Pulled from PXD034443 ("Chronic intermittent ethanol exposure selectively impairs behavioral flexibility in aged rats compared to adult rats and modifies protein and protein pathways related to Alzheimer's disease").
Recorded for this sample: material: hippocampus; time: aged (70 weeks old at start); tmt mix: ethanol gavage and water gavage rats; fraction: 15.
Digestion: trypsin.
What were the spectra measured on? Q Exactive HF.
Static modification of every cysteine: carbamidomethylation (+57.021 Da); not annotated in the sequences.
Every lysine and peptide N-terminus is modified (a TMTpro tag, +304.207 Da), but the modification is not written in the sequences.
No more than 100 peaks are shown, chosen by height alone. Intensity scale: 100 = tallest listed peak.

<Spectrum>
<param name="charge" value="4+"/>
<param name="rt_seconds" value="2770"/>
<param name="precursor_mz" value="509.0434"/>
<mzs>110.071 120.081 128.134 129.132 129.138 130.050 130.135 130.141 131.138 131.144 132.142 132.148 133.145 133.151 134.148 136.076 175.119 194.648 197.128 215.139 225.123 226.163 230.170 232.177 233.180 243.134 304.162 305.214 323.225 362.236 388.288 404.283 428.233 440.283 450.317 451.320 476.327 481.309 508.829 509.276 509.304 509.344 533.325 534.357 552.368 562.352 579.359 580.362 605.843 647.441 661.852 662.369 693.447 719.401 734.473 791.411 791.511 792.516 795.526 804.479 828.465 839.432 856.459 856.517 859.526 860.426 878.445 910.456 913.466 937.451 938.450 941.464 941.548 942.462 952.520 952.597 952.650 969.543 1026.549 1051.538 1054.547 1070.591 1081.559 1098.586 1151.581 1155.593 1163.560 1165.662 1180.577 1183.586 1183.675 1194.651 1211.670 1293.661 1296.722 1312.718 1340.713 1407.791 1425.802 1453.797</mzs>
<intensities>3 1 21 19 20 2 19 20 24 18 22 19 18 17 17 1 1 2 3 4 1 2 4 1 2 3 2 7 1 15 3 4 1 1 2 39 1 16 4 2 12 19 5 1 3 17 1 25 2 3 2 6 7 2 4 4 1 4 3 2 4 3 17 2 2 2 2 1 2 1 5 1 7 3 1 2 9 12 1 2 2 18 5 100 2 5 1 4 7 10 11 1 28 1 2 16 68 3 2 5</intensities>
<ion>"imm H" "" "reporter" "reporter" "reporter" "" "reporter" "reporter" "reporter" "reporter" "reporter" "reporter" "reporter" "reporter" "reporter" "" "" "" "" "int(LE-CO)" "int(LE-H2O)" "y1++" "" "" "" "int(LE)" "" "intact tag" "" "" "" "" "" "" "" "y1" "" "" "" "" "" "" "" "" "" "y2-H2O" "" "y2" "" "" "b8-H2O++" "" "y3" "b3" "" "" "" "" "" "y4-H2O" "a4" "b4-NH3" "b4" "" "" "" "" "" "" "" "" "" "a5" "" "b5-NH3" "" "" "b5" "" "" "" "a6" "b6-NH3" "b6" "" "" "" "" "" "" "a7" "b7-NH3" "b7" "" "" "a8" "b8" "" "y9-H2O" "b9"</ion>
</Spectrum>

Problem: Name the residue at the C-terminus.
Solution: K (lysine).

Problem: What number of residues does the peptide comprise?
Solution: A total of 11 residues.

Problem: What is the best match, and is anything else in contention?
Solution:
1. EREHLEIELEK - 99%

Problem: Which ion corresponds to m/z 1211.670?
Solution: Ion: b7. m/z: 1211.670. Corresponds to the first 7 residues (EREHLEI), charge 1+.